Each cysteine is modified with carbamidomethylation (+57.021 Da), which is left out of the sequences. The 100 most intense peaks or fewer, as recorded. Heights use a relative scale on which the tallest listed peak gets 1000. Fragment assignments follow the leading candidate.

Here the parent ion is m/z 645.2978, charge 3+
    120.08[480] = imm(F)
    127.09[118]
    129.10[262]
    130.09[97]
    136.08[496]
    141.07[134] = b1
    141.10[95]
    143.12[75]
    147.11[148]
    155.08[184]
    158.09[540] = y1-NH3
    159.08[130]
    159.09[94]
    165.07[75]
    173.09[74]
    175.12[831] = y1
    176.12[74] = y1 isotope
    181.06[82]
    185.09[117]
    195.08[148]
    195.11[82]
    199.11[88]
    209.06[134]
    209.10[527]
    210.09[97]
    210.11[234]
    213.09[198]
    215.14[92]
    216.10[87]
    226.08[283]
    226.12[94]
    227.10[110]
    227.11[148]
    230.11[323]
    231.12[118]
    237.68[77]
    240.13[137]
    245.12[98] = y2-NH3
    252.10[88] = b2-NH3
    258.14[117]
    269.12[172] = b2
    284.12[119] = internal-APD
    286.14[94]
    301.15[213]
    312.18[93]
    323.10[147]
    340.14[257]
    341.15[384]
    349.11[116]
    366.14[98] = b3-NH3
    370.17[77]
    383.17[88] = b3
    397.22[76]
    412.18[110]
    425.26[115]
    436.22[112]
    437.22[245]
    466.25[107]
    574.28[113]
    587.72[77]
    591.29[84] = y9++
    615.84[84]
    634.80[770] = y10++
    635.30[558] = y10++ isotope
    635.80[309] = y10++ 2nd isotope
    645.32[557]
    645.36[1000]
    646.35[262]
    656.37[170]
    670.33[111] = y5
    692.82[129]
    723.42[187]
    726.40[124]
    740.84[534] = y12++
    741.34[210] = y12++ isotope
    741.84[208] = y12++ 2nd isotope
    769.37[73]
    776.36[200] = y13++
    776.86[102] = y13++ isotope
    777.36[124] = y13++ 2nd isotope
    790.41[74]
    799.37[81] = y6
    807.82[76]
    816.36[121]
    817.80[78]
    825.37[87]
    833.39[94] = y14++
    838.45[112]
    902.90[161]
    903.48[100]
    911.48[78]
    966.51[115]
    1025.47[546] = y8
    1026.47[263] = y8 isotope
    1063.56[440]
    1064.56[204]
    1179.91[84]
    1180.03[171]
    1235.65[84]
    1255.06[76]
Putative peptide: (+26.02)-NQNAPDSRPEENFFSR
Conf.: 85%
Next best: none found
Calculated mass: 1932.8715 Da | Observed mass: 1932.872 Da | Residues the ladder does not order: P5-D6, P9-E10, N12-S15

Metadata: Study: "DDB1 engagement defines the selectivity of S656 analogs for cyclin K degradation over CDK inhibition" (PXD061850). The sample is from Homo sapiens. Conditions of this sample: strain: OCI-AML5; material: cells. The protease used was trypsin. The instrument was Q Exactive HF, and the fragmentation method was HCD.